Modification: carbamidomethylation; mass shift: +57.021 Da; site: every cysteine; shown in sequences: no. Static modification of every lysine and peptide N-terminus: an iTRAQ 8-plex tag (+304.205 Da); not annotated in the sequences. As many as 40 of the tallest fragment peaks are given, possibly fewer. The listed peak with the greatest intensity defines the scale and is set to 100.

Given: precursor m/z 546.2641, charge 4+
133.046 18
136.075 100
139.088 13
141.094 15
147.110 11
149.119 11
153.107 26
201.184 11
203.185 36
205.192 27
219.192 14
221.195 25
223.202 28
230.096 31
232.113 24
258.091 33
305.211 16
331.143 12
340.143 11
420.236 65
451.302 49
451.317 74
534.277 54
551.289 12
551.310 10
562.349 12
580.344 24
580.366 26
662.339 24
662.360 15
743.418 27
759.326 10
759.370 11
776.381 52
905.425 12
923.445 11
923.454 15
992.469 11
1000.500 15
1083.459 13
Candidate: DNQNFCVPCYEK (high)
Calculated monoisotopic mass: 2181.0444 Da
Matched intensity: 56%
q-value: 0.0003
Protein match: LIM zinc-binding domain-containing protein (FHL2, A0ABI7W450)
Organism: Felis catus
Order not shown by the fragments: C6-V7, P8-C9
Ions assigned: 451.317 = y1; 580.366 = y2; 743.418 = y3; 1000.500 = y5; 420.236 = b1; 534.277 = b2; 662.339 = b3; 776.381 = b4; 923.454 = b5; 562.349 = y2-H2O; 759.370 = b4-NH3; 905.425 = b5-H2O; 230.096 = PC-CO internal; 258.091 = PC internal; 136.075 = imm Y; 305.211 = whole tag

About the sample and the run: Sample organism: Felis catus. Recorded for this sample: time: 7 days post-infection. Digestion of the proteins employed trypsin. Instrument of acquisition: TripleTOF 5600.